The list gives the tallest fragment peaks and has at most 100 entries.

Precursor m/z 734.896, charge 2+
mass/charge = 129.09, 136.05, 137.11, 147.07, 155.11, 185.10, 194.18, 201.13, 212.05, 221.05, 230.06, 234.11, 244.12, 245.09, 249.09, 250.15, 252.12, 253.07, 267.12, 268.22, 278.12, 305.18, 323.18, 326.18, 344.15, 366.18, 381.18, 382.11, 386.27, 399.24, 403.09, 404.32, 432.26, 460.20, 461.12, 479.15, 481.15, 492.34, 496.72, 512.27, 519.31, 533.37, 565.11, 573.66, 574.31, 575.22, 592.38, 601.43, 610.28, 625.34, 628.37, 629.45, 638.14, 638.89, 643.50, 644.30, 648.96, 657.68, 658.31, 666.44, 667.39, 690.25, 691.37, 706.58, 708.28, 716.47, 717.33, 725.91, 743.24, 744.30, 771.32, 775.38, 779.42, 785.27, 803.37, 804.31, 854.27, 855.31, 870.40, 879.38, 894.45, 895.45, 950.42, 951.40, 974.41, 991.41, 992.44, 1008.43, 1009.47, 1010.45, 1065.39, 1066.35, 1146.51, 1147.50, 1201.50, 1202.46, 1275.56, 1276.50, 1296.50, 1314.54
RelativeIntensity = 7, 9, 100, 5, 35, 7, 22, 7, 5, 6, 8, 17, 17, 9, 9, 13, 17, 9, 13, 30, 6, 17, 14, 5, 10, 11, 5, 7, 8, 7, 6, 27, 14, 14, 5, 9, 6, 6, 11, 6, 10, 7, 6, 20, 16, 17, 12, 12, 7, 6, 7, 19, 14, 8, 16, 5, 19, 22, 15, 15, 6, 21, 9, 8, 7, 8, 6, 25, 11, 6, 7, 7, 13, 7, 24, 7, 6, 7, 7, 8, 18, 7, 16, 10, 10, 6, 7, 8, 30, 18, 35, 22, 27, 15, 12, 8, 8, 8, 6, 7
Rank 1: GK(+8)EHDDIFDK(+8)LK(+8)
P(correct): 99%
Calculated monoisotopic mass: 1467.7784 Da; Bond coverage: 10 of 11; Source protein: Dynamin-like GTPase OPA1, mitochondrial (OPA1, O60313); Taxon: Homo sapiens
Peak identities: {"y1-H2O+": 137.11, "b9+": 1065.39, "y1+": 155.11, "y8+": 1009.47, "y2+": 268.22, "y3+": 404.32, "y9+": 1146.51, "precursor-H2O++": 725.91, "b7+": 803.37, "b2+": 194.18, "b9+ isotope": 1066.35, "b6+": 690.25, "y8+ isotope": 1010.45, "y7+": 894.45, "b5+": 575.22, "b3-H2O+": 305.18, "b8+": 950.42, "y5+": 666.44, "y9+ isotope": 1147.50, "b4+": 460.20, "a4+": 432.26, "b3+": 323.18, "y6+": 779.42, "y2-H2O+": 250.15, "b10+": 1201.50, "b10++": 601.43, "y4+": 519.31, "b8+ isotope": 951.40, "b6+ isotope": 691.37, "y10+": 1275.56, "b10+ isotope": 1202.46, "y10+ isotope": 1276.50, "y3-H2O+": 386.27, "y8-NH3+": 992.44, "y7+ isotope": 895.45, "b7-H2O+": 785.27, "b7+ isotope": 804.31, "a7+": 775.38, "b11+": 1314.54, "y5+ isotope": 667.39, "b4+ isotope": 461.12}

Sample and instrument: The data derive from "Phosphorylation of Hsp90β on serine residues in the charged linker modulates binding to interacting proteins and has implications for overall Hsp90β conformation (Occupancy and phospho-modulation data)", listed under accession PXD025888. The specimen is from Homo sapiens. Spectra were acquired on Orbitrap Fusion. Low-resolution MS/MS; allow 0.5 m/z on fragment masses.